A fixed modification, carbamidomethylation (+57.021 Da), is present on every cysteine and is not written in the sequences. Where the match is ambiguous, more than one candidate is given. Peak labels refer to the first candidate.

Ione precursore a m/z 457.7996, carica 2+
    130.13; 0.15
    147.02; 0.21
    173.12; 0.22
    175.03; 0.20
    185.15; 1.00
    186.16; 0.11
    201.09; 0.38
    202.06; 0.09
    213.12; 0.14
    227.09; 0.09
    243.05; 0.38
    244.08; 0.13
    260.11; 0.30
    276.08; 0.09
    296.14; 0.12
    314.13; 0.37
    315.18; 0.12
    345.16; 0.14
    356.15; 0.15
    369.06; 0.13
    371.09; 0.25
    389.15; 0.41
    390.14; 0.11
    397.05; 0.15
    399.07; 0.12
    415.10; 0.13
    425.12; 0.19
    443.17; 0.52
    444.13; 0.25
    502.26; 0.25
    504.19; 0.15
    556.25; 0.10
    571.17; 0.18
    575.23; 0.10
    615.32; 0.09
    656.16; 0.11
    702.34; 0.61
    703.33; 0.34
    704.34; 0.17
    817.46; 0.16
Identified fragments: 147.02 y1; 260.11 y2; 389.15 y3; 502.26 y4; 615.32 y5; 702.34 y6; 213.12 b2; 185.15 a2; 243.05 y2-NH3 or y4-H2O++; 390.14 y3 isotope; 703.33 y6 isotope
Possible identities: {"VISLLEIK": "firm, 99%"}
Mods: none; Chemical formula: C43H79N9O12; Mass error: -0.2 ppm; Intensity explained: 43%; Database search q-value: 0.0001; Source protein: Daunorubicin resistance ABC transporter ATPase subunit (Tery_4160, Q10X58); Position in protein: 119-126; Organism: Trichodesmium erythraeum; Order not fixed by the main ion series: V1-I2

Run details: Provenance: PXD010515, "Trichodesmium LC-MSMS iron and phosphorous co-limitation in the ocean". The sample under study is from Trichodesmium erythraeum IMS101. Sample details: strain: IMS101. Digestion was done with trypsin. Instrument: Orbitrap Fusion. Fragments were measured at unit resolution, so match them within 0.5 m/z.